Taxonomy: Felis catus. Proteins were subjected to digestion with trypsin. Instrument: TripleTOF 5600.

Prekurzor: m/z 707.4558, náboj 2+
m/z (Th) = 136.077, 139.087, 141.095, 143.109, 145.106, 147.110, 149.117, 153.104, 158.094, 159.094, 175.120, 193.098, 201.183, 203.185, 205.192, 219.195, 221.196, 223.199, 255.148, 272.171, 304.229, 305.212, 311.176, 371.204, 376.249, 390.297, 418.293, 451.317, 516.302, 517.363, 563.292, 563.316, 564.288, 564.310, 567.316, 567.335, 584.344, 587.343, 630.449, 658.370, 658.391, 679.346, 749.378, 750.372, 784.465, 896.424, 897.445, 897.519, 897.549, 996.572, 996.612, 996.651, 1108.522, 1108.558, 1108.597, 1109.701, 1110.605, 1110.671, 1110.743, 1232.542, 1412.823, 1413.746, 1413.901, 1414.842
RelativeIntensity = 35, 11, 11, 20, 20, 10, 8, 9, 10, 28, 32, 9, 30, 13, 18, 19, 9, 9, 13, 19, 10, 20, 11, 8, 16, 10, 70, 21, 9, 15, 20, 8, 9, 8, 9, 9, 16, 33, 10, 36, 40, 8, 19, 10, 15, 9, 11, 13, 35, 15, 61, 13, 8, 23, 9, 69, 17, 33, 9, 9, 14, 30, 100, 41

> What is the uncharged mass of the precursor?
1412.897 Da, where the mass equals 2 times (m/z − 1.00728).

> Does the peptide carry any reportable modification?
Yes, the peptide has an iTRAQ 8-plex tag on the N-terminus.

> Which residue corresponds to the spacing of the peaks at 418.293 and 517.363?
gap=99.070; residue=valine (V); residue mass=99.068

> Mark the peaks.
175.120 (y1) | 584.344 (y5) | 784.465 (y7) | 897.549 (y8) | 996.612 (y9) | 418.293 (b1) | 517.363 (b2) | 630.449 (b3) | 158.094 (y1-NH3) | 371.204 (y3-NH3) | 567.316 (y5-NH3) | 390.297 (a1) | 1413.901 (parent) | 305.212 (tag ion)

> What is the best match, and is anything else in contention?
(itraq8)-LVLSLPVNVR (99%)